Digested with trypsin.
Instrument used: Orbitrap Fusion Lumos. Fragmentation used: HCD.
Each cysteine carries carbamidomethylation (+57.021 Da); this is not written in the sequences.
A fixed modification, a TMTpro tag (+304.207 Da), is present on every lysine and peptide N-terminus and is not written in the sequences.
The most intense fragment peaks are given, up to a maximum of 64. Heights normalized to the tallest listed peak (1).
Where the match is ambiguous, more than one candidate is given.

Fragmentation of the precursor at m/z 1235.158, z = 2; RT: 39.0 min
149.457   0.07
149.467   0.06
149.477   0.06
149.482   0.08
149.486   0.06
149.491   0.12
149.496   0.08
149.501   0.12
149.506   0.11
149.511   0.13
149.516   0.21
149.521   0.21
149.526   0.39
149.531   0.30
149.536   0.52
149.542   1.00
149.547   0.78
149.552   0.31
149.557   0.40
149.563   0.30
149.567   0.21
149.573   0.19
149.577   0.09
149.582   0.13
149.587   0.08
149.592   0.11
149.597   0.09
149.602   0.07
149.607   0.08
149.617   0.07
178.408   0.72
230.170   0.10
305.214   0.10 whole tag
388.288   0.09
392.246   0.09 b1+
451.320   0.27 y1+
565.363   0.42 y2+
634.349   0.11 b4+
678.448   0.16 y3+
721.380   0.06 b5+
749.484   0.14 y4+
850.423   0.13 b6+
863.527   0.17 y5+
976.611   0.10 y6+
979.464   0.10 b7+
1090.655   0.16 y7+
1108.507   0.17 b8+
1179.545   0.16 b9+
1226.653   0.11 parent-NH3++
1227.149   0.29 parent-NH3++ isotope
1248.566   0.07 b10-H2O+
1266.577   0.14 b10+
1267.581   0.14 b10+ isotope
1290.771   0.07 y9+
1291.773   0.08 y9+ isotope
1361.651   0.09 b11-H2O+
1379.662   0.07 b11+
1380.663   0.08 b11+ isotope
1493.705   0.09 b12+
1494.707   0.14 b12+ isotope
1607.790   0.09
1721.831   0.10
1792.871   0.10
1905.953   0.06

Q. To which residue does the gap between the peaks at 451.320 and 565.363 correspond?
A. The step is 114.043; asparagine (N) has residue mass 114.043 and matches it.

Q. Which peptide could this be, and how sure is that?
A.
#1 SGGQSEEEASINLNAINK (confident)

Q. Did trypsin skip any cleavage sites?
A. No, none.